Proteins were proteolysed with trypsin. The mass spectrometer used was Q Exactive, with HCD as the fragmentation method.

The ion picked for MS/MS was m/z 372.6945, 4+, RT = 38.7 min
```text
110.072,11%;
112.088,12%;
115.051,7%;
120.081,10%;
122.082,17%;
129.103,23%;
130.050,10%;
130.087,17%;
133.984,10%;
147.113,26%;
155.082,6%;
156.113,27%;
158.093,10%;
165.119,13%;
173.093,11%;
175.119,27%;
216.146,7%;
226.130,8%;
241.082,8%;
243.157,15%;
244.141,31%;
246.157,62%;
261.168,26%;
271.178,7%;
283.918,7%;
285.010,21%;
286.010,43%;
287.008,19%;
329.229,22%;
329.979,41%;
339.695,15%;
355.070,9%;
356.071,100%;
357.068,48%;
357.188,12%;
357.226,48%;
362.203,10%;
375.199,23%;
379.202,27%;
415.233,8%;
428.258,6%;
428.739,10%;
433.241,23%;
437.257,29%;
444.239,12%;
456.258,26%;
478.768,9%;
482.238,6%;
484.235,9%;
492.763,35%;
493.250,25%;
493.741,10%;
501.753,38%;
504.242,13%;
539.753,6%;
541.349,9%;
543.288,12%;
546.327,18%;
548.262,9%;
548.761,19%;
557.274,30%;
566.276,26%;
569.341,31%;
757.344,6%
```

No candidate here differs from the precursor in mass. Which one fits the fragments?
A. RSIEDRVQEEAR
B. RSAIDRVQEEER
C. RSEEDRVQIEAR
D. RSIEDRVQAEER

A; RSIEDRVQEEAR. The counts of b and y ions that match are 12 for A, 5 for B, 4 for C and 10 for D.

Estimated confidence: near certain, 99%
Explained peaks: 112.088 imm. R-NH3 | 158.093 y1-NH3 | 175.119 y1 | 216.146 a2 | 226.130 b2-H2O | 244.141 b2 | 246.157 y2 | 329.229 a3 | 357.188 y3-H2O | 357.226 b3 | 375.199 y3 | 379.202 b6^2 | 428.739 b7^2 | 444.239 y7^2 | 492.763 b8^2 | 501.753 y8^2 | 504.242 y4 | 557.274 y9-H2O^2 | 566.276 y9^2
Probable second peptide in the scan: AREVLLASQK, charge 3, m/z 372.22; its peaks: 147.113 y1 | 362.203 y3 | 433.241 y4 | 456.258 b4 | 546.327 y5 | 569.341 b5